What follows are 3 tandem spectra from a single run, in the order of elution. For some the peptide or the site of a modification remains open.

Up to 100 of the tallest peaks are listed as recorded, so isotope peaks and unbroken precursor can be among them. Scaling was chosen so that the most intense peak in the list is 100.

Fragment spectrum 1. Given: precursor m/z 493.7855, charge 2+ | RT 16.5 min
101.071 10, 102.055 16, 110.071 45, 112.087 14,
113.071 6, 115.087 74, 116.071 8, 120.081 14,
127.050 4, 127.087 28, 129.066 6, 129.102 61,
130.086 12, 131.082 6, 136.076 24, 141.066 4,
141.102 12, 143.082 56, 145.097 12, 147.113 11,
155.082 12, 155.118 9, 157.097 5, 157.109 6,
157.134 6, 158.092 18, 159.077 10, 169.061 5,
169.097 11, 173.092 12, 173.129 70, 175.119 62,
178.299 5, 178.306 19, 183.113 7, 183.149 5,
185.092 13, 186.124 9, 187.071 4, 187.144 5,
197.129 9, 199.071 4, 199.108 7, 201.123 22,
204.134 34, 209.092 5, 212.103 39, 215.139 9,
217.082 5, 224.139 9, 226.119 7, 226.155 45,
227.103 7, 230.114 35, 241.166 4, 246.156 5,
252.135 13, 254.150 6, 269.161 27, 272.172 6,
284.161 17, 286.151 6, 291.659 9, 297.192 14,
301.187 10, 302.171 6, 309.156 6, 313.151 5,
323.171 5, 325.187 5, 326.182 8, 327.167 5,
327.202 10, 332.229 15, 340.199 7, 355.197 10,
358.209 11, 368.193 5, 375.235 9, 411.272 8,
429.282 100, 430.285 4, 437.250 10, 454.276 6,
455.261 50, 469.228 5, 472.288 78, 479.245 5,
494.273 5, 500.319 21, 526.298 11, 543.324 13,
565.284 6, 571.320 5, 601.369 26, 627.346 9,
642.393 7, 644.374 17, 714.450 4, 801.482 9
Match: AASLTAPK(+43.01)GK (0.90)
Molecular formula: C42H75N13O14
Share of listed intensity explained: 37%
Measured neutral mass: 985.556 Da
Order not fixed by the main ion series: none
Interpreted peaks: 115.09 = a2 | 129.10 = y1-18 | 130.09 = y1-17 | 143.08 = b2 | 147.11 = y1 | 186.12 = y2-18 | 204.13 = y2 | 212.10 = b3-18 | 230.11 = b3 | 284.16 = internal-SLT-18 | 302.17 = internal-SLT | 325.19 = b4-18 | 326.18 = internal-PK(+43.01)G | 340.20 = internal-APK(+43.01) | 358.21 = y3-17 | 375.24 = y3 | 454.28 = y4-18 | 455.26 = y4-17 | 472.29 = y4 | 526.30 = y5-17 | 543.32 = y5 | 627.35 = y6-17 | 644.37 = y6

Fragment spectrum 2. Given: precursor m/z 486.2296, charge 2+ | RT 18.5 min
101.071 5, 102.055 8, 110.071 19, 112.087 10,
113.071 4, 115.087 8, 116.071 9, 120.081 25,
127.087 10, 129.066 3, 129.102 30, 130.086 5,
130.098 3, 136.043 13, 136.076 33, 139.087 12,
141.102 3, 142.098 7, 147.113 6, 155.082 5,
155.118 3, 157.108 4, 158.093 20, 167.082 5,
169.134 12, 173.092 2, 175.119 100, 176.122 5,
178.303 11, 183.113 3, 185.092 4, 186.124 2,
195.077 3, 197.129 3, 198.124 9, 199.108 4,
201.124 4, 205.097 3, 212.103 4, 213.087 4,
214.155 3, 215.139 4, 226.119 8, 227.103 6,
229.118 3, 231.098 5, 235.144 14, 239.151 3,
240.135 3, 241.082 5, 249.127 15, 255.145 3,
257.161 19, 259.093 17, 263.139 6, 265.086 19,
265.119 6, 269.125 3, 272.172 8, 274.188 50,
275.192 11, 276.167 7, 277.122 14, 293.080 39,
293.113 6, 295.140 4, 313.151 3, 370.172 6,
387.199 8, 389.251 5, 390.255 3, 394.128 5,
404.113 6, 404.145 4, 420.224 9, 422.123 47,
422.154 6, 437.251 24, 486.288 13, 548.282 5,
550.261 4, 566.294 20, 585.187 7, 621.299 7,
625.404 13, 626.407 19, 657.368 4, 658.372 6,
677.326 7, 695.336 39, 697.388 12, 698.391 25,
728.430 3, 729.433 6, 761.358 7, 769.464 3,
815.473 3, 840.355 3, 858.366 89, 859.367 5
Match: EFETK(+43.01)M(+15.99)K (0.30) / something else (0.70)
Measured neutral mass: 970.445 Da
Interpreted peaks: 102.06 = a1 | 120.08 = imm F | 129.10 = y1-18 | 130.09 = y1-17 | 147.11 = y1 | 249.13 = a2 | 277.12 = b2 | 548.28 = y4-18 | 566.29 = y4 | 677.33 = y5-18 | 695.34 = y5

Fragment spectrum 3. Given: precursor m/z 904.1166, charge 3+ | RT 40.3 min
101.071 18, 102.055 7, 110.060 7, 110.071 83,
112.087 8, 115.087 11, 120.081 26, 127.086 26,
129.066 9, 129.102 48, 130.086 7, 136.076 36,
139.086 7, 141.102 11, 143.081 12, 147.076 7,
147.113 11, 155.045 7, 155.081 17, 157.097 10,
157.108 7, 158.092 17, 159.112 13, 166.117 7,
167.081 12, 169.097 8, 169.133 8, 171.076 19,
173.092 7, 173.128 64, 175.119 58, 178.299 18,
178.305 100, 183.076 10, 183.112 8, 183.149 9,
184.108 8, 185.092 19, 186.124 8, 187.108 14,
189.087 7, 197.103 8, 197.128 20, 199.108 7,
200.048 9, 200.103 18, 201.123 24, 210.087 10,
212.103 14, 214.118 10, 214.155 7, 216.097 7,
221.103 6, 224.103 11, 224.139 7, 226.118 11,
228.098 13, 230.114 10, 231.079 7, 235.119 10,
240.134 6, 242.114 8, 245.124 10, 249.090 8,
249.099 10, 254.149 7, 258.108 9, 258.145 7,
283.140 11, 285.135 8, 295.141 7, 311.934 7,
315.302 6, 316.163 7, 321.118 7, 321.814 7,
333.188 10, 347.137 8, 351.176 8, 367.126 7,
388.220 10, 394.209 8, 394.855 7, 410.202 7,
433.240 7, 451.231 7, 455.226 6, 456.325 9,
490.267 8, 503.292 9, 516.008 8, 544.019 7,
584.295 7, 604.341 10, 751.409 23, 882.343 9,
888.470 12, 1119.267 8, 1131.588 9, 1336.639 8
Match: TVGSTM(+15.99)AQLLTSSTQGNQHFTGLASR via the M+1 peak (0.90)
Molecular formula: C112H185N35O41S
Share of listed intensity explained: 31%
Organism: Scylla paramamosain
Measured neutral mass: 2709.328 Da (M+1 peak)
Order not fixed by the main ion series: T1-V2, S4-Q18, G22-L23, A24-S25
Interpreted peaks: 101.07 = imm Q | 110.07 = imm H | 112.09 = imm R-17 | 120.08 = imm F | 157.11 = y1-18 | 158.09 = y1-17 | 173.13 = a2 | 175.12 = y1 | 183.11 = b2-18 | 201.12 = b2 | 240.13 = b3-18 | 245.12 = y2-17 | 258.15 = b3 | 316.16 = y3-17 | 333.19 = y3 | 347.14 = internal-M(+15.99)AQ | 503.29 = y5 | 604.34 = y6 | 751.41 = y7 | 888.47 = y8

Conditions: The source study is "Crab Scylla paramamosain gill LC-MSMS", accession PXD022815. Organism(s): Scylla paramamosain. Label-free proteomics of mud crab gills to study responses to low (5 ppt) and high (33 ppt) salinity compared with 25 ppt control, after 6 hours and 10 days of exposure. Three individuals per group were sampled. The sample was digested using trypsin. Note that the data were acquired on Orbitrap Fusion Lumos with HCD fragmentation.